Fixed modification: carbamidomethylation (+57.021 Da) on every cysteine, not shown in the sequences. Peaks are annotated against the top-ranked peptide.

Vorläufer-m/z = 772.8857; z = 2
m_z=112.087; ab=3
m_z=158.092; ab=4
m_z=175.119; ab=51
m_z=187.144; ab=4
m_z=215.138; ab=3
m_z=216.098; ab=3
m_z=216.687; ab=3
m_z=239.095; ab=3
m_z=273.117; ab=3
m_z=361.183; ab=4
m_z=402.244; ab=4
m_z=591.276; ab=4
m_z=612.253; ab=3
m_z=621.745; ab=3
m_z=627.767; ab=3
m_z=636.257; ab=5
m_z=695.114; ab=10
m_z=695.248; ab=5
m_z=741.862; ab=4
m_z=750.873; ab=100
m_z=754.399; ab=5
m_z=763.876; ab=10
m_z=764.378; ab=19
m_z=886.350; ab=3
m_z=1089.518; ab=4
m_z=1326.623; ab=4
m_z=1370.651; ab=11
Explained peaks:
- 175.119: y1
- 361.183: y3
- 591.276: y5
- 1089.518: y9
- 1370.651: b12
- 158.092: y1-NH3
- 273.117: y2-NH3
- 763.876: p-H2O 2+
- 764.378: p-NH3 2+
- 112.087: immonium R-NH3
Peptide call: TPTREQIQTEADR [good, 90%]
Modified residues: none
Molecular formula: C62H105N21O25
Calculated mass: 1543.7590 Da
Precursor error: -1.4 ppm
Matched intensity: 41%
From protein: Band 7 domain-containing protein (FRAAL0512, Q0RTB4)
Taxon: Frankia alni
Order not shown by the fragments: T1-R4, E5-Q8, T9-E10, A11-D12

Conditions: The sample derives from Frankia alni ACN14a. Conditions of this sample: strain: ACN14a. Proteins were digested with trypsin. The mass spectrometer was Q Exactive.